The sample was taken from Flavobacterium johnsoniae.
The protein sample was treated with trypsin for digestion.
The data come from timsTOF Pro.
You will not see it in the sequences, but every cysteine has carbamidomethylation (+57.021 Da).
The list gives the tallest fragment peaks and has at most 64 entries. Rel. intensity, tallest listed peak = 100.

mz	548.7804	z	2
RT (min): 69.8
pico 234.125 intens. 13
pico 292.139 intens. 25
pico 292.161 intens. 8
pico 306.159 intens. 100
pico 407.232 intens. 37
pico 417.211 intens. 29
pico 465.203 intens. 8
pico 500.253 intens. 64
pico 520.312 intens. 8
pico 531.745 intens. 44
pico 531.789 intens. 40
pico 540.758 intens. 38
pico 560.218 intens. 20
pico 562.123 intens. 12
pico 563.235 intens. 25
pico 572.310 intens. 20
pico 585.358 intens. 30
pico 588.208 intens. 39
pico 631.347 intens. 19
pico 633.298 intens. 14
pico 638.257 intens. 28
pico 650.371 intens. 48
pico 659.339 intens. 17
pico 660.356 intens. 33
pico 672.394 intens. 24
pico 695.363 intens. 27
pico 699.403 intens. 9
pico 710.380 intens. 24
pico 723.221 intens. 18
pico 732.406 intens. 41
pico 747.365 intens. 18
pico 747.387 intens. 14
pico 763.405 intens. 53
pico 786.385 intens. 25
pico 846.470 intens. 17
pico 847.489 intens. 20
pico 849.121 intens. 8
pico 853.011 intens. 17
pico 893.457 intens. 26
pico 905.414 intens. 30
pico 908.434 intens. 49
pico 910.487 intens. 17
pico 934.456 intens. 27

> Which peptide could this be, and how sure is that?
WFNELIM[Oxidation]K
How sure: near certain, 99%

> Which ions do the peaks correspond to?
407.232 = y3, 520.312 = y4, 763.405 = y6, 910.487 = y7, 585.358 = y5-64, 631.347 = y5-18, 699.403 = y6-64, 846.470 = y7-64, 893.457 = y7-17, 560.218 = b4-17, 786.385 = b6-17, 306.159 = a2

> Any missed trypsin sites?
No missed cleavages.

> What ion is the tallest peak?
m/z 306.159 = a2; the first 2 residues (WF), charge 1+, minus CO.

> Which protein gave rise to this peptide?
DUF3078 domain-containing protein (SAMN05444388_101411, A0A1M5GH43), residues 85 to 92.